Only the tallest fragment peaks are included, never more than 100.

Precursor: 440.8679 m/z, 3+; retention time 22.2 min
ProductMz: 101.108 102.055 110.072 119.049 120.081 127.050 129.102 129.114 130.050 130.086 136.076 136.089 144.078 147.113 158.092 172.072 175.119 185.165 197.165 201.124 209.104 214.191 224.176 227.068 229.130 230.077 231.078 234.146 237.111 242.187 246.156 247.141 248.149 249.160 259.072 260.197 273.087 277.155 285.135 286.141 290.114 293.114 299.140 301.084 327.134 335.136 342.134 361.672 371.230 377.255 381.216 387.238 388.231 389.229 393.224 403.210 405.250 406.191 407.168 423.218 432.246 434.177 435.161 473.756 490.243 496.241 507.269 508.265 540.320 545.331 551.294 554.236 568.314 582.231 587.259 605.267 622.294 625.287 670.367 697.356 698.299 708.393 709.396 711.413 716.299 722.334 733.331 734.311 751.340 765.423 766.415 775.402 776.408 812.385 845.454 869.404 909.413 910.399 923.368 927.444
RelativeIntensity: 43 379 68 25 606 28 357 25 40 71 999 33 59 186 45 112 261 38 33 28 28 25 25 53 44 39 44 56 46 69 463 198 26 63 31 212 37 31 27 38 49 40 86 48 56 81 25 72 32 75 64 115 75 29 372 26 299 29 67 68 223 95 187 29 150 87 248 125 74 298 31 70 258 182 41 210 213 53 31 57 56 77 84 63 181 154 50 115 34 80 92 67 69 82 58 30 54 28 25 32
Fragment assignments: 147.113: y1+ +K, 234.146: y2+ +S, 381.216: y3+ +F, 496.241: y4+ +D, 625.287: y5+ +E, 722.334: y6+ +P, 361.672: y6++, 869.404: y7+ +F, 129.102: y1-H2O+, 130.086: y1-NH3+, 227.068: b2-NH3+, 434.177: b4-H2O+, 435.161: b4-NH3+, 582.231: b5-NH3+, 923.368: b8-NH3+, 101.108: immonium K, 102.055: immonium E, 110.072: immonium H, 120.081: immonium F
Candidate sequences:
1. QDAHFPEDFSK [secure]
Chemical formula: C59H81N15O20 | Calculated mass: 1319.5782 Da | Precursor mass error: +2.8 ppm | Explained intensity: 26% | Backbone bonds with an ion: 7 of 10 | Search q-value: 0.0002 | Protein: oxoglutarate dehydrogenase (succinyl-transferring) (Celly_1820, F0RC09) | Residues: 320-330
Probable co-eluting peptide: KLYYEDNFAR (3+, m/z 440.22): 175.119: y1+, 242.187: b2+, 246.156: y2+, 393.224: y3+, 405.250: b3+, 507.269: y4+, 568.314: b4+, 622.294: y5+, 697.356: b5+, 751.340: y6+, 812.385: b6+

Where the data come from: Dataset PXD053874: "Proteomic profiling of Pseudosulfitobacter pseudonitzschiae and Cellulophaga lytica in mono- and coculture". Species in the dataset: Cellulophaga lytica and Pseudosulfitobacter pseudonitzschiae. Experimental condition: material: cells from agar colonies; medium: RMAR agar (1.2% agar). Cleaved with trypsin. Recorded with HCD fragmentation (instrument: Orbitrap Exploris 480).